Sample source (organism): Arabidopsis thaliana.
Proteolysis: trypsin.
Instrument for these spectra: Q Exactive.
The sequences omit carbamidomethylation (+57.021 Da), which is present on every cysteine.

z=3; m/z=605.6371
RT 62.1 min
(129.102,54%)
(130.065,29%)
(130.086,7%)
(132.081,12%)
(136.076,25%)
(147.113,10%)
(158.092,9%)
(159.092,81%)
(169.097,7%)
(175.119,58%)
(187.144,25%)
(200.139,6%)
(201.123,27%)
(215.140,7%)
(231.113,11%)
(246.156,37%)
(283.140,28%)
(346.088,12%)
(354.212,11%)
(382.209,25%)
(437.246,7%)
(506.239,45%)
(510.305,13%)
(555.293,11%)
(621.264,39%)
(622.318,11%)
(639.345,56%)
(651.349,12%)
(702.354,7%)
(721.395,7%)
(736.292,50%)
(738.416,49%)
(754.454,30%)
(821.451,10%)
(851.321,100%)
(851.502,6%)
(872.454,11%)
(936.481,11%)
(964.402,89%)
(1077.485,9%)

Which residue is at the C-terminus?
R, that is, arginine.

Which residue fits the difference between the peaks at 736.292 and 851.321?
Measured gap 115.029 versus residue mass 115.027: a match to aspartate (D).

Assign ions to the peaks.
175.119 = y(1); 246.156 = y(2); 506.239 = y(4); 621.264 = y(5); 736.292 = y(6); 851.321 = y(7); 964.402 = y(8); 1077.485 = y(9); 639.345 = b(6); 738.416 = b(7); 851.502 = b(8); 158.092 = y(1)-NH3; 622.318 = b(6)-NH3; 721.395 = b(7)-NH3; 201.123 = a(2); 169.097 = internal PA; 283.140 = internal PAN; 346.088 = internal DDD; 382.209 = internal PANV

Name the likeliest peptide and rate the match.
DLKPANVLLDDDMEAR
Match probability: 0.99

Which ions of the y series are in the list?
y1, y2, y4, y5, y6, y7, y8 and y9.

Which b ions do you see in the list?
b6, b7 and b8.